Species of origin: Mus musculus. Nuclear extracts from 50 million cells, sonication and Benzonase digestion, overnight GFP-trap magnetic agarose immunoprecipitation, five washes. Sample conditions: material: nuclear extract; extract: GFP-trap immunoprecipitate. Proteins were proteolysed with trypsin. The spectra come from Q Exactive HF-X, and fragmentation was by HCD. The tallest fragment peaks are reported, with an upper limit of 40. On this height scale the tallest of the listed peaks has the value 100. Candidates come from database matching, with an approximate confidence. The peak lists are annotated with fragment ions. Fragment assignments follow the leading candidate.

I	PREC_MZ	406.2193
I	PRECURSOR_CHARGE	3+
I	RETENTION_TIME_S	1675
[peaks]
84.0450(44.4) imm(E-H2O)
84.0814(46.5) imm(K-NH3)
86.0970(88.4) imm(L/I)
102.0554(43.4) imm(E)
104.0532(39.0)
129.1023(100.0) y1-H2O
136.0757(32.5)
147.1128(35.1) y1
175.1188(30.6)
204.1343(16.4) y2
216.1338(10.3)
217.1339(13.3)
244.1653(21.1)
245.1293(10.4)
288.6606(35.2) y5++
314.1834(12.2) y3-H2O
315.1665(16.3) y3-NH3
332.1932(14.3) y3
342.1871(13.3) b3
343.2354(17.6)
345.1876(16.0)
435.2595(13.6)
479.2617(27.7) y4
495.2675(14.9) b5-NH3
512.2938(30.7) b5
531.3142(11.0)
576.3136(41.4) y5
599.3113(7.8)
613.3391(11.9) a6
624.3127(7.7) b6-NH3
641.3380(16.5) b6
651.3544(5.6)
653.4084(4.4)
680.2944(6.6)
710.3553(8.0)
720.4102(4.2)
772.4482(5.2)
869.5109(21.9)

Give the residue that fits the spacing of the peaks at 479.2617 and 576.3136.
Spacing 97.0519 -> proline (P), residue mass 97.0528.

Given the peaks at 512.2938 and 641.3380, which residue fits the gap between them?
Measured gap 129.0442 versus residue mass 129.0426: a match to glutamate (E).

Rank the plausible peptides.
QRGIGEPFQGK (prob. 99%)